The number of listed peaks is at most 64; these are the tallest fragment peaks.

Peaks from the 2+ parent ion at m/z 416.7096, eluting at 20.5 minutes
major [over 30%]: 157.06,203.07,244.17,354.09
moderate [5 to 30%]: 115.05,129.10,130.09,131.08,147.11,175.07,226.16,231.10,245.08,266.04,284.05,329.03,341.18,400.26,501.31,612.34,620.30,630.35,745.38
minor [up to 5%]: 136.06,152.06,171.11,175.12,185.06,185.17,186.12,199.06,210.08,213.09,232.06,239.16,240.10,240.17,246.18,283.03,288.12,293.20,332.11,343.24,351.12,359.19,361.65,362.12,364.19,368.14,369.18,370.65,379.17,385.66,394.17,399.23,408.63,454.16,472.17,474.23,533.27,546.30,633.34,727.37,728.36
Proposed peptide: SDETGVPK - 99%
Elemental formula: C34H57N9O15 | Precursor mass error: +8.7 ppm | Explained intensity: 64% | Organism: Homo sapiens | Measured neutral mass: 831.405 Da | Residues whose order the peaks leave open: none
Annotated peaks:
y1 147.11
y2 244.17
y3 343.24
y4 400.26
y5 501.31
y6 630.35
y7 745.38
b2 203.07
b3 332.11
y1-H2O 129.10
y1-NH3 130.09
y2-H2O 226.16
y6-H2O 612.34
y7-H2O 727.37
y7-NH3 728.36
y7-H2O^2+ 364.19
b2-H2O 185.06
b5-H2O 472.17
a2 175.07
ET-H2O internal 213.09
ET internal 231.10
DE internal 245.08
ETG internal 288.12

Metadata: Source organism: Homo sapiens. The technique used to fragment the peptides was HCD.